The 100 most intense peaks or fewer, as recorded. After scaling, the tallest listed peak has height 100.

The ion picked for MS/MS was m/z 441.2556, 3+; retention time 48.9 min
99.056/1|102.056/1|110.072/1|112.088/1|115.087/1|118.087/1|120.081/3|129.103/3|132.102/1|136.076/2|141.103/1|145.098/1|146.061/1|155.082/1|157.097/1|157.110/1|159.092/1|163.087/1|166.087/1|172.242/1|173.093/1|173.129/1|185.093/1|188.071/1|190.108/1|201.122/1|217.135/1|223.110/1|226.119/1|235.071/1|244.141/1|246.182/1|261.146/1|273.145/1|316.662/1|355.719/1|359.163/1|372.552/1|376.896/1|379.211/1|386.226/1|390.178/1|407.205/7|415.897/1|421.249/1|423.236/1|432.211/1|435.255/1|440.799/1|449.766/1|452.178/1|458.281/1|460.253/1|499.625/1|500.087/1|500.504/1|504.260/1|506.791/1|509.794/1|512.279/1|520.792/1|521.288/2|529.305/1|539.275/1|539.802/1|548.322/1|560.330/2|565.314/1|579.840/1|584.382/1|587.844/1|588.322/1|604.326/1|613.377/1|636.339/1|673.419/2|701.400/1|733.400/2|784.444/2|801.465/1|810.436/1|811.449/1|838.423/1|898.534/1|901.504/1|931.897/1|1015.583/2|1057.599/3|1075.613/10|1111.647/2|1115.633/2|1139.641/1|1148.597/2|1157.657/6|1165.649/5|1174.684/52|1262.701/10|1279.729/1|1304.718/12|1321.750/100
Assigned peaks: y1 = 166.087, y3 = 421.249, y7++ = 458.281, y8++ = 539.802, y9 = 1165.649, b2 = 244.141, b3 = 407.205, b4 = 504.260, b5++ = 316.662, b7 = 901.504, b8 = 1057.599, b8++ = 529.305, y4-NH3 = 560.330, y5-NH3 = 673.419, y6-NH3 = 801.465, y7-NH3 = 898.534, y7-NH3++ = 449.766, b3-NH3 = 390.178, b8-NH3++ = 520.792, b9-NH3 = 1139.641, a3 = 379.211, precursor-H2O+++ = 435.255, precursor = 1321.750, immonium R-NH3 = 112.088, immonium F = 120.081, immonium Y = 136.076
Proposed sequence: RSYPQLRRVF
ID confidence: 0.90
Competing matches: none
Elemental formula: C60H96N20O14
Intensity explained: 51%
Protein: Annexin A1 (ANXA1, P04083)

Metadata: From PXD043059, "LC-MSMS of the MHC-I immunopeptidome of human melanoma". Taxon: Homo sapiens. The peptides under study were measured in the absence of a protease digestion step. Note that the instrument was orbitrap.